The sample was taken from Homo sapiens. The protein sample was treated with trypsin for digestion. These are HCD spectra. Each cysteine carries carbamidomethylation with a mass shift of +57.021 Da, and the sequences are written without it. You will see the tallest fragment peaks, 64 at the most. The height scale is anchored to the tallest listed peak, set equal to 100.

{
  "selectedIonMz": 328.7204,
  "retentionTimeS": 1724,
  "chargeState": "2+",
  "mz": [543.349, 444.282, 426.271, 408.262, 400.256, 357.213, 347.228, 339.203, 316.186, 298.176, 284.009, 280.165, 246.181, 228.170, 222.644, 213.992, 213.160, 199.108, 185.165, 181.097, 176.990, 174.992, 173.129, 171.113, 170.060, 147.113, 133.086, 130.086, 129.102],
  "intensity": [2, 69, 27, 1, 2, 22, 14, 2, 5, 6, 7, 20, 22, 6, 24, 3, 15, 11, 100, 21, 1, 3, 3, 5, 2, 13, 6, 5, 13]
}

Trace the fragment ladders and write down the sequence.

The neutral mass calculated from the precursor m/z 328.7204 and charge 2+ is 655.426 Da.

y ladder, read from the C-terminal end, beginning with water plus a proton (19.018):
y1 147.113: +128.095 = K
y2 246.181: +99.068 = V
y3 347.228: +101.047 = T
y4 444.282: +97.054 = P
y5 543.349: +99.067 = V
Last y ion to MH+: 113.08 = L/I

The match is LVPTVK (calculated mass 655.427 Da). The mass differences alone cannot distinguish L from I.

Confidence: 99%
Interpreted peaks: {"185.165": "a2", "444.282": "y4", "426.271": "y4-H2O", "222.644": "y4²⁺", "246.181": "y2", "181.097": "internal PT-H2O", "280.165": "internal VPT-H2O", "213.160": "b2", "347.228": "y3", "147.113": "y1", "129.102": "y1-H2O", "199.108": "internal PT", "298.176": "internal VPT", "228.170": "y2-H2O", "130.086": "y1-NH3", "171.113": "internal PT-CO", "543.349": "y5"}